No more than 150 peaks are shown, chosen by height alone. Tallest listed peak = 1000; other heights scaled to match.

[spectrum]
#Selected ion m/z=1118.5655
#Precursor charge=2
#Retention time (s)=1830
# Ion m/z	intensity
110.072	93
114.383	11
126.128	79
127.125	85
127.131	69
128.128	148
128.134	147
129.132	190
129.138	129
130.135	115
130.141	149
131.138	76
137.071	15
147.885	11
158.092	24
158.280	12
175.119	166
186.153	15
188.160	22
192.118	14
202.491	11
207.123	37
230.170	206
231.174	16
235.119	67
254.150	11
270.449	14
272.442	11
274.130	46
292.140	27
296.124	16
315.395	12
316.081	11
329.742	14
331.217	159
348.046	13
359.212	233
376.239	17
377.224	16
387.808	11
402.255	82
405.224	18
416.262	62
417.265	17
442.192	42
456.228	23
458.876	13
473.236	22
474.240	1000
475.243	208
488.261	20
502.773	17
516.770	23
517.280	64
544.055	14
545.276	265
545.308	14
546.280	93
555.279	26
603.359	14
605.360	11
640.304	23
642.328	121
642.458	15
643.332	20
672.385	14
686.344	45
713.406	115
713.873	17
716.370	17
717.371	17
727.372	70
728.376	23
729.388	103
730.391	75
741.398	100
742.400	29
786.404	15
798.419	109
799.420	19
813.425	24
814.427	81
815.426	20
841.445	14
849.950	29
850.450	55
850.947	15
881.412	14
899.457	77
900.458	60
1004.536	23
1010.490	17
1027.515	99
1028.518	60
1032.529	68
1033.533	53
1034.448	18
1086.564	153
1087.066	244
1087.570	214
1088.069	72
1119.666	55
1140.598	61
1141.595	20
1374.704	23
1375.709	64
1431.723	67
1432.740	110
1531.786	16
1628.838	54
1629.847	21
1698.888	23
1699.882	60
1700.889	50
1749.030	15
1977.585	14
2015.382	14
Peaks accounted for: 110.072 -> immonium H | 126.128 -> tag reporter | 127.125 -> tag reporter | 127.131 -> tag reporter | 128.128 -> tag reporter | 128.134 -> tag reporter | 129.132 -> tag reporter | 129.138 -> tag reporter | 130.135 -> tag reporter | 130.141 -> tag reporter | 131.138 -> tag reporter | 158.092 -> y1-NH3 | 175.119 -> y1 | 207.123 -> internal PH-CO | 230.170 -> intact tag | 231.174 -> intact tag isotope | 235.119 -> internal PH | 254.150 -> internal PVG | 292.140 -> internal GPH | 331.217 -> a1 | 359.212 -> b1 | 405.224 -> internal GPHL | 416.262 -> y3 | 417.265 -> y3 isotope | 442.192 -> internal PSEQ | 456.228 -> b2-H2O | 474.240 -> b2 | 475.243 -> b2 isotope | 488.261 -> internal PVGPH | 517.280 -> a3 | 545.276 -> b3 | 545.308 -> y4 | 546.280 -> b3 isotope | 555.279 -> internal PSEQI | 642.328 -> b4 | 643.332 -> b4 isotope | 713.406 -> a5 | 729.388 -> y6 | 730.391 -> y6 isotope | 741.398 -> b5 | 742.400 -> b5 isotope | 798.419 -> b6 | 799.420 -> b6 isotope | 899.457 -> y8-CH4SO | 900.458 -> y8-CH4SO isotope | 1004.536 -> a8 | 1027.515 -> y9-CH4SO | 1028.518 -> y9-CH4SO isotope | 1032.529 -> b8 | 1033.533 -> b8 isotope | 1086.564 -> prec-CH4SO 2+ | 1087.066 -> prec-CH4SO 2+ isotope | 1087.570 -> prec-CH4SO 2+ 2nd isotope | 1088.069 -> prec-CH4SO 2+ 3rd isotope | 1140.598 -> y10-CH4SO | 1141.595 -> y10-CH4SO isotope | 1374.704 -> y12-CH4SO | 1698.888 -> y16-CH4SO
Putative IDs: {"[+229.1629]-EDAPVGPHLQSM[+15.9949]PSEQIR": "99%"}
Monoisotopic mass: 2235.1157 Da
Error: +0.3 ppm
Backbone bonds with an ion: 11 of 17
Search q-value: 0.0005
Taxon: Mus musculus
Measured neutral mass: 2235.116 Da
Order taken from the database: P7-H8, L9-M12, P13-S14, Q16-I17

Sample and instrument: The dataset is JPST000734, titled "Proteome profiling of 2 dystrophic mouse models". Sampled organism(s): Mus musculus. Recorded for this sample: strain: C57BL/6 background; material: tibialis anterior muscle; health: mixed: healthy and Duchenne muscular dystrophy models; multiplexed genotypes: wild type, mdx, mdx52 (3 mice each); fraction: IEF fraction 52. Protein digestion was performed with trypsin. The instrument in this experiment was Q Exactive; ions were fragmented by HCD.